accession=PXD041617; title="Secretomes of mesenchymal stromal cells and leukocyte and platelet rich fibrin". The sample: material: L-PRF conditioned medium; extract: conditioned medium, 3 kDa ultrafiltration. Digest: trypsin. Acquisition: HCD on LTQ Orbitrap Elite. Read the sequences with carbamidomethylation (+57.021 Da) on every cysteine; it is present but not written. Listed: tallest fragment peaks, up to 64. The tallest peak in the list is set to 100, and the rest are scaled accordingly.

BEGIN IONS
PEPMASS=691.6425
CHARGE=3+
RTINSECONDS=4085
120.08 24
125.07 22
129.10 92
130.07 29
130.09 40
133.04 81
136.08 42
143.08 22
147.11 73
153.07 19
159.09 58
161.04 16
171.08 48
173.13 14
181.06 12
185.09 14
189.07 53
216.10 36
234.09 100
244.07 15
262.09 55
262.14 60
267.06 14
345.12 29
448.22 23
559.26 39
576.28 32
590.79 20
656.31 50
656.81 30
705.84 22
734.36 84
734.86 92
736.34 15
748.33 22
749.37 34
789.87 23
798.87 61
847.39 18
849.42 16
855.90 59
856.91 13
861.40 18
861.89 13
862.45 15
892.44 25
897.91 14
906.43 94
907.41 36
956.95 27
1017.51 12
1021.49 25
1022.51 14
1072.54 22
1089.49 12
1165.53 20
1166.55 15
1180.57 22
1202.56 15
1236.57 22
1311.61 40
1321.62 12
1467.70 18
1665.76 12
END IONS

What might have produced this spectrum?
- CTTNEGVMYRIGDQWDK: 99%

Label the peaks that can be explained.
147.11: y1, 262.14: y2, 448.22: y3, 576.28: y4, 748.33: y6, 861.40: y7, 1017.51: y8, 1180.57: y9, 590.79: y9++, 1311.61: y10, 656.31: y10++, 705.84: y11++, 1467.70: y12, 734.36: y12++, 798.87: y13++, 855.90: y14++, 906.43: y15++, 956.95: y16++, 262.09: b2, 129.10: y1-H2O, 130.09: y1-NH3, 216.10: y3-NH3++, 559.26: y4-NH3, 789.87: y13-H2O++, 847.39: y14-NH3++, 897.91: y15-NH3++, 244.07: b2-H2O, 345.12: b3-H2O, 133.04: a1, 234.09: a2, 136.08: imm(Y), 159.09: imm(W), 734.86: y12++ 13C

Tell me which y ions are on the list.
y1, y2, y3, y4, y6, y7, y8, y9, y10, y11, y12, y13, y14, y15 and y16.

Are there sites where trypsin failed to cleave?
n = 1; after R10.

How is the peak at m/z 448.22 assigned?
Ion: y3. m/z: 448.22. Corresponds to the last 3 residues (WDK), charge 1+.

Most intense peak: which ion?
The signal at m/z 234.09 is annotated a2: the first 2 residues (CT), charge 1+, minus CO.